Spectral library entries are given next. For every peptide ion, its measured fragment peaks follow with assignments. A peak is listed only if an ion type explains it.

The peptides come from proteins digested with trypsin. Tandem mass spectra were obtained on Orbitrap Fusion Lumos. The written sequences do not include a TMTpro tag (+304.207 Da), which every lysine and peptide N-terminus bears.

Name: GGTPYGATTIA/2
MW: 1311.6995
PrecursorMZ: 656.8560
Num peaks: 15
305.213 6 cleaved tag
318.145 15 internal-PYG
389.180 6 internal-PYGA
419.257 9 b2
492.307 9 a3
502.293 15 b3-H2O
520.304 100 b3
752.427 16 a5
780.418 46 b5
837.441 61 b6
880.487 8 a7
908.477 32 b7
991.515 10 b8-H2O
1009.523 6 b8
1092.564 18 b9-H2O
Confidence: 0.99

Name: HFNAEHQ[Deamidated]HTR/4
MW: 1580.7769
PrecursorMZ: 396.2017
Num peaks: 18
110.071 100 Imm-H
120.081 75 Imm-F
175.119 54 y1
221.640 26 b1++
239.114 13 internal-HT
262.118 18 internal-FN
276.166 15 y2
305.215 36 cleaved tag
340.167 23 y5++
352.197 36 b3++
387.719 31 b4++
413.226 46 y3
414.279 23 a1
440.207 20 y7++
442.273 61 b1
452.233 11 b5++
542.266 30 y4
679.322 21 y5
Confidence: 0.99